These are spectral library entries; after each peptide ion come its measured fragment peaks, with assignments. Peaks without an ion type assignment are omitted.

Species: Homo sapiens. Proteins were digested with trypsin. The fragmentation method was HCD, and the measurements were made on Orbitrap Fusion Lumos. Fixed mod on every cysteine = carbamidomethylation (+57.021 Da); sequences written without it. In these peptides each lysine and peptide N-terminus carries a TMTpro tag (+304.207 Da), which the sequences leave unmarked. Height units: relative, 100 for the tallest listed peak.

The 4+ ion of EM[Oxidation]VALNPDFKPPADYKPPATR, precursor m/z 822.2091
pk 120.081 15 F immonium
pk 434.257 12 b(1)
pk 541.309 32 y(5)
pk 568.841 33 y(7)(2+)
pk 581.293 18 b(2)
pk 680.361 20 b(3)
pk 687.401 17 b(4)-64
pk 699.411 32 y(13)(3+)
pk 751.399 24 b(4)
pk 758.926 71 y(11)(2+)
pk 770.104 31 y(15)(3+)
pk 800.485 13 b(5)-64
pk 806.210 83 p-64(4+)
pk 806.460 100 p-64(4+) 13C
pk 864.482 15 b(5)
pk 885.493 23 b(10)(2+)
pk 914.527 22 b(6)-64
pk 978.526 25 b(6)
pk 1048.611 14 y(13)(2+)
pk 1136.675 16 y(7)
pk 1154.651 44 y(15)(2+)
pk 1211.673 13 y(16)(2+)
pk 1419.791 14 y(10)
pk 1516.843 65 y(11)
ID confidence: confident, 99%

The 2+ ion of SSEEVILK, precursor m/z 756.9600
pk 305.215 22 cleaved tag
pk 392.247 22 b(1)
pk 451.321 73 y(1)
pk 479.279 8 b(2)
pk 564.405 62 y(2)
pk 608.322 17 b(3)
pk 677.490 46 y(3)
pk 709.371 8 a(4)
pk 737.365 60 b(4)
pk 747.955 19 p-18(2+)
pk 776.558 22 y(4)
pk 808.438 14 a(5)
pk 836.434 90 b(5)
pk 905.601 14 y(5)
pk 949.518 100 b(6)
pk 1062.602 58 b(7)
pk 1121.675 12 y(7)
ID confidence: confident, 99%